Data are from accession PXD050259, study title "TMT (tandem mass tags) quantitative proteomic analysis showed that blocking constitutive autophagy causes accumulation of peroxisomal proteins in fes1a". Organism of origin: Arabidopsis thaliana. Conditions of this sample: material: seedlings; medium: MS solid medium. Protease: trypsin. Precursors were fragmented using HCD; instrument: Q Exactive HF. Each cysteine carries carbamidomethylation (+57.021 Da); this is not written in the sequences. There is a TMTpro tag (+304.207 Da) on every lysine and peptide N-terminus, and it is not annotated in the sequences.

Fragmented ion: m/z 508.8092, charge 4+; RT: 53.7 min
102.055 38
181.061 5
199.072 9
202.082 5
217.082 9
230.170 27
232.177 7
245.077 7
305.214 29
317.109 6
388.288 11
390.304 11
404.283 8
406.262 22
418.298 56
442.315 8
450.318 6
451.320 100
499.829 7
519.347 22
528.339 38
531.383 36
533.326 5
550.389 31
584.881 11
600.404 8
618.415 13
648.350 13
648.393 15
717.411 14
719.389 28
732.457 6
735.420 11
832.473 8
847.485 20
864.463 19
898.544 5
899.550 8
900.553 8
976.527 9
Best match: TLESELGDKK
Probability: 99%
Modifications: only the fixed ones
Monoisotopic mass: 2031.2034 Da
Matched intensity: 48%
Bonds covered: 9 of 9
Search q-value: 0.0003
Matched peaks:
102.055  E immonium
305.214  intact tag
406.262  b(1)
442.315  y(2)^2+
451.320  y(1)
499.829  y(3)^2+
519.347  b(2)
528.339  y(4)^2+
584.881  y(5)^2+
648.393  b(3)
717.411  b(4)-H2O
735.420  b(4)
864.463  b(5)